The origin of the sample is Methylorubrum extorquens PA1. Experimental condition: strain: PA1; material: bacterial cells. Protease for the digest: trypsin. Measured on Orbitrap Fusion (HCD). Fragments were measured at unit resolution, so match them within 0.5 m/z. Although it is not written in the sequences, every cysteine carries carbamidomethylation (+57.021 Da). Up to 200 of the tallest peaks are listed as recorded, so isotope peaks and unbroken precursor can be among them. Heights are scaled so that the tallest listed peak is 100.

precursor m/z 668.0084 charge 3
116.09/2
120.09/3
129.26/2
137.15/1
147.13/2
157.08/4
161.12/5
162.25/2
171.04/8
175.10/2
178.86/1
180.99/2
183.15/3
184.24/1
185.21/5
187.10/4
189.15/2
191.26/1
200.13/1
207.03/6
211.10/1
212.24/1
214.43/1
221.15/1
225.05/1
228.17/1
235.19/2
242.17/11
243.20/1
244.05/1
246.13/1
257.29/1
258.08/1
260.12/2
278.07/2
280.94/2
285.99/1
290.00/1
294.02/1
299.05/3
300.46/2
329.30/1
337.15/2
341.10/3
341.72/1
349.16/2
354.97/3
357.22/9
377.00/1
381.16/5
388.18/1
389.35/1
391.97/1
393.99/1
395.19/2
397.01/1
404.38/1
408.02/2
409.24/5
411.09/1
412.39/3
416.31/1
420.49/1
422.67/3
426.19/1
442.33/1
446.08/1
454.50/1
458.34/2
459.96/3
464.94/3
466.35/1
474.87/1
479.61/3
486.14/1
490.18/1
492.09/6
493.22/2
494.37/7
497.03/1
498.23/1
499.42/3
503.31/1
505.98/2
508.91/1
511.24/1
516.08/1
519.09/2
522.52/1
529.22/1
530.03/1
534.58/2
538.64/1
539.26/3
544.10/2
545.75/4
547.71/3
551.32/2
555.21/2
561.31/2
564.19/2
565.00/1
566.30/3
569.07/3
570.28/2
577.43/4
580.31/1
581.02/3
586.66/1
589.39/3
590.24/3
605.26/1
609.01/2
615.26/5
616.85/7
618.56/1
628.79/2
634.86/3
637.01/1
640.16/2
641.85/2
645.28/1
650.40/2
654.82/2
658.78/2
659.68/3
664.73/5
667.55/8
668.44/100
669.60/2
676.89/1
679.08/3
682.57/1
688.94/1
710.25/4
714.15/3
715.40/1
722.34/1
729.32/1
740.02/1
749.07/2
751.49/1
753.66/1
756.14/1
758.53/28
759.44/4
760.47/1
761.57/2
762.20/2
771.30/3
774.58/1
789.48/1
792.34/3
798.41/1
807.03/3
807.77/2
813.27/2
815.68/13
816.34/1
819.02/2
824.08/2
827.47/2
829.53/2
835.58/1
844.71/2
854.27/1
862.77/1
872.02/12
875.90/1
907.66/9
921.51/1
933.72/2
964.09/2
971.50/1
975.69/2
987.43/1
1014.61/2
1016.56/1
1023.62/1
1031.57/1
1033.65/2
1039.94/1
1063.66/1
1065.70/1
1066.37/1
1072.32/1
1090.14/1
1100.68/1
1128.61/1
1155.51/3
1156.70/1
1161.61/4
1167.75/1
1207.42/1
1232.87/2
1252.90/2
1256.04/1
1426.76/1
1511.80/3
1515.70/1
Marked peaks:
  175.10 y1
  490.18 y4
  577.43 y5
  1161.61 y10
  616.85 y11++
  710.25 y13++
  1515.70 y14
  758.53 y14++
  505.98 y14+++
  815.68 y15++
  872.02 y16++
  907.66 y17++
  260.12 b3
  157.08 y1-H2O
  171.04 b2-H2O
  242.17 b3-H2O
  566.30 b6-H2O
  412.39 b9-H2O++
  161.12 a2
Peptide candidates:
- STAINPGEAVEEKVSLSDR - secure
Modifications: none
Formula: C83H140N24O33
Precursor mass error: +1.0 ppm
Share of listed intensity explained: 21%
Cleavages seen: 10 of 18
Measured neutral mass: 2001.003 Da